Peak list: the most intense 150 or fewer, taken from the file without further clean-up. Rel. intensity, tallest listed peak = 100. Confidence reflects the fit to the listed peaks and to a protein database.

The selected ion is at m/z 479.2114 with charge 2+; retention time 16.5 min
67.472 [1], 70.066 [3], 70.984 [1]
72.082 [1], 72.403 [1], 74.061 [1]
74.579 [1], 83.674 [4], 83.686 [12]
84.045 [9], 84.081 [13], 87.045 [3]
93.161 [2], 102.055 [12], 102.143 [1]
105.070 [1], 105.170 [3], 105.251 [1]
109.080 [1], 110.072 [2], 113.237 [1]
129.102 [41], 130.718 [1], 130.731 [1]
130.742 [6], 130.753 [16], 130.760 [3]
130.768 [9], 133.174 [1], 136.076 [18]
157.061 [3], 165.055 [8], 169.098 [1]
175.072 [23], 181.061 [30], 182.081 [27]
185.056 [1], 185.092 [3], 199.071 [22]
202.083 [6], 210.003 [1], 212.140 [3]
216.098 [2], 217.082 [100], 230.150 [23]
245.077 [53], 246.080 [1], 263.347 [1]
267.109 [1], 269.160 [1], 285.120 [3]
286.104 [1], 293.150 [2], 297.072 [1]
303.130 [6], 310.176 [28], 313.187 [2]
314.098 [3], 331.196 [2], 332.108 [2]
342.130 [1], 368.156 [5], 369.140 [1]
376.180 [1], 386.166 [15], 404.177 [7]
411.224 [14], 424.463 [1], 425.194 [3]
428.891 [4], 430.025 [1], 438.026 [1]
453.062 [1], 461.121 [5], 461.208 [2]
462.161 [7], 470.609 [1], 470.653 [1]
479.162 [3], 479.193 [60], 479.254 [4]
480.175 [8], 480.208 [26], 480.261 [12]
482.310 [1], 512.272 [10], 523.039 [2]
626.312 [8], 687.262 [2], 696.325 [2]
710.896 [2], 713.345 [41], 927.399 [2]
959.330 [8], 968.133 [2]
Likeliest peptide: DESNTTKY
Assignment confidence: very strong
Also possible: none found
Modified residues: none | Theoretical neutral mass: 956.4087 Da | Error: -0.5 ppm | Share of listed intensity explained: 50% | Bond coverage: 6 of 7 | Protein: Kinesin-like protein KIF13A (KIF13A, Q9H1H9) | Location: 65-72 | Species: Homo sapiens | Precursor neutral mass: 956.408 Da | Stretches of unproven order: D1-E2
Identified fragments:
217.082 a2
245.077 b2
713.345 y6
310.176 y2
182.081 y1
230.150 int(TK)
136.076 imm. Y
411.224 y3
84.081 imm. K-NH3
102.055 imm. E
512.272 y4
84.045 imm. E-H2O
626.312 y5
404.177 int(SNTT)
303.130 int(SNT)
202.083 int(SN)
285.120 int(SNT-H2O)
212.140 int(TK-H2O)
314.098 b3-H2O
332.108 b3
313.187 int(TTK-H2O)
331.196 int(TTK)
696.325 y6-NH3
216.098 int(NT)
293.150 y2-NH3
74.061 imm. T
246.080 b2 iso1

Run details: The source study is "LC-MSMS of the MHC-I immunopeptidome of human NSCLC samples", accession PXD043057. The biological material was derived from Homo sapiens. Experimental condition: material: lung tumor tissue; clinical group: non-small cell lung carcinoma; extract: MHC class I immunoprecipitation (W6/32), eluted peptides. The experiment did not involve protease digestion of the sample. The mass spectrometer was orbitrap.